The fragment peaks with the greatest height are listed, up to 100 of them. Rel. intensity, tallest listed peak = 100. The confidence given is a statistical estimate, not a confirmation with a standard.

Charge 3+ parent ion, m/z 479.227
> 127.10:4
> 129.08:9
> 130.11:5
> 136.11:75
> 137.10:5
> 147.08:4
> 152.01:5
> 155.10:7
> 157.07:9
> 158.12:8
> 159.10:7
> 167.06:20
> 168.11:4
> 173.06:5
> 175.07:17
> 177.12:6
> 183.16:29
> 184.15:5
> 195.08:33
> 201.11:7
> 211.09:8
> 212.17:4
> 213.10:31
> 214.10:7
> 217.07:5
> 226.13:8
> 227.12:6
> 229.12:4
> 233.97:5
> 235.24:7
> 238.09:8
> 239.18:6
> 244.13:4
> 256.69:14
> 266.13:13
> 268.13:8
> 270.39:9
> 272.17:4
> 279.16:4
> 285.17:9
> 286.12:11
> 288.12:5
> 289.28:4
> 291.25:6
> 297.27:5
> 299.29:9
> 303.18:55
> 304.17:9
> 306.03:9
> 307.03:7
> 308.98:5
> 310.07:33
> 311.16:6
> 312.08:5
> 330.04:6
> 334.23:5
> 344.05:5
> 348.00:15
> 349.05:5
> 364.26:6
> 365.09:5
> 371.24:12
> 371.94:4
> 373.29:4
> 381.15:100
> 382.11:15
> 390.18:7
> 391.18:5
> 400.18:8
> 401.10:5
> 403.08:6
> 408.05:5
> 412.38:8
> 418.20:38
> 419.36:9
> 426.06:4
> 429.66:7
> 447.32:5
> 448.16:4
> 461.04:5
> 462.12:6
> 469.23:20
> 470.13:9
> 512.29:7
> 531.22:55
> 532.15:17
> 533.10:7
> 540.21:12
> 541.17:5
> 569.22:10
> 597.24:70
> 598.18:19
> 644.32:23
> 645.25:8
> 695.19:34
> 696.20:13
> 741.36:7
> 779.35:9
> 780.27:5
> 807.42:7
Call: RQDS[Phospho]AGPILDGAR (0.99)
Mods: phosphorylation on S4; Molecular formula: C55H95N20O23P; Bonds covered: 7 of 12; Source protein: Cingulin-like protein 1 (Cgnl1, Q6AW69); Protein positions: 281-293
Peak annotations: a_1 129.08 | y_1-H2O 157.07 | y_1 175.07 | y_5++ 266.13 | b_2-NH3 268.13 | b_2 285.17 | y_3-NH3 286.12 | b_6-H3PO4++ 299.29 | y_3 303.18 | b_6++ or b_7-H3PO4++ 348.00 | y_7++ 371.24 | y_4 418.20 | y_4 isotope 419.36 | b_4-H3PO4 469.23 | y_5 531.22 | y_5 isotope 532.15 | b_5-H3PO4 540.21 | b_5-H3PO4 isotope 541.17 | b_6-H3PO4 597.24 | b_6-H3PO4 isotope 598.18 | y_6 644.32 | y_6 isotope 645.25 | b_6 695.19 | b_6 isotope 696.20 | y_7 741.36 | b_8-H3PO4 807.42

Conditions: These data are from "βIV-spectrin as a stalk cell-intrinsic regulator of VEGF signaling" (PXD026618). Sample from Mus musculus. Conditions of this sample: material: endothelial cells; extract: phosphopeptide enrichment, TiO2. Instrument of acquisition: Orbitrap Fusion Lumos. Fragment tolerance: 0.5 m/z.